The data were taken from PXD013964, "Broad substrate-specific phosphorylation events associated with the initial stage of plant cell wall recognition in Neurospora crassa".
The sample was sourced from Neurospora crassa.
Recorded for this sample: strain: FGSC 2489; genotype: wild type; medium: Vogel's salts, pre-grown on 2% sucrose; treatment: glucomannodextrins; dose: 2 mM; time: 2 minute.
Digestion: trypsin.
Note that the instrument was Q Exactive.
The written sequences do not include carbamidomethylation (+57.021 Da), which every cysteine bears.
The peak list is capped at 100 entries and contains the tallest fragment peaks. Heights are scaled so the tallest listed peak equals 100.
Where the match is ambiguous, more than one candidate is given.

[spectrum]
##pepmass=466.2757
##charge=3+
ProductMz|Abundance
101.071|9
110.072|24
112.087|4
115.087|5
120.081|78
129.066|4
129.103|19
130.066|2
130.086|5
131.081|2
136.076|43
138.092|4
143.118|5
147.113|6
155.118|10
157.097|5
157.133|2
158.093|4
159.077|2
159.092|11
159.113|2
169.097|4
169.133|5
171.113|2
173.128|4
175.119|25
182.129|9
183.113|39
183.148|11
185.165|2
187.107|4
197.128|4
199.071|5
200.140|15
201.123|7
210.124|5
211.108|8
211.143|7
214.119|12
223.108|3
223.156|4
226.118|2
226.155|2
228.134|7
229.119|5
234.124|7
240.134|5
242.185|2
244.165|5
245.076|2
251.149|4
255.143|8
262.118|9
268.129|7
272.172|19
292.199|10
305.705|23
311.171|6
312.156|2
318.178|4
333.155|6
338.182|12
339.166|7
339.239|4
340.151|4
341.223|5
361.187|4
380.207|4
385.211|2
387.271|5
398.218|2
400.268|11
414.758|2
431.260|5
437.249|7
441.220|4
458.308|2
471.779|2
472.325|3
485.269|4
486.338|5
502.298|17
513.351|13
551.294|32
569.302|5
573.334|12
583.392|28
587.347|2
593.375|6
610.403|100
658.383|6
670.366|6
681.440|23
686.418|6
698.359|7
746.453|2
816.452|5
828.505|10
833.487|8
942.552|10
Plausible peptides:
- QVGAVNFAPLKPR: 0.99
Mods: none; Theoretical neutral mass: 1395.7987 Da; Backbone bonds with an ion: 9 of 12; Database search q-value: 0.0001; Protein match: Coatomer subunit alpha (NCU10066, Q7S028); Neutral mass: 1395.805 Da; Stretches of unproven order: Q1-V2, G3-V5
Labelled peaks:
a1: 101.07
Imm-R-NH3: 112.09
Imm-F: 120.08
internal-GA: 129.07
internal-VG-CO: 129.10
internal-AV-CO: 143.12
internal-VG: 157.10
y1-NH3: 158.09
internal-AP: 169.10
internal-AV: 171.11
y1: 175.12
internal-PL-CO: 183.15
a2: 200.14
b2-H2O: 210.12
b2-NH3: 211.11
internal-PL: 211.14
internal-VN: 214.12
internal-KP: 226.16
b2: 228.13
internal-NF-CO: 234.12
internal-LK: 242.19
y2-NH3: 255.14
internal-NF: 262.12
b3-NH3: 268.13
y2: 272.17
y5 2+: 305.71
internal-NFA: 333.16
b4-H2O: 338.18
b4-NH3: 339.17
internal-PLK: 339.24
y6 2+: 341.22
internal-VNF: 361.19
y3: 400.27
y7 2+: 414.76
b5-H2O: 437.25
y8 2+: 471.78
y4: 513.35
b6-H2O: 551.29
b6: 569.30
y5-NH3: 593.38
y5: 610.40
y6: 681.44
b7-H2O: 698.36
y7: 828.51
y8: 942.55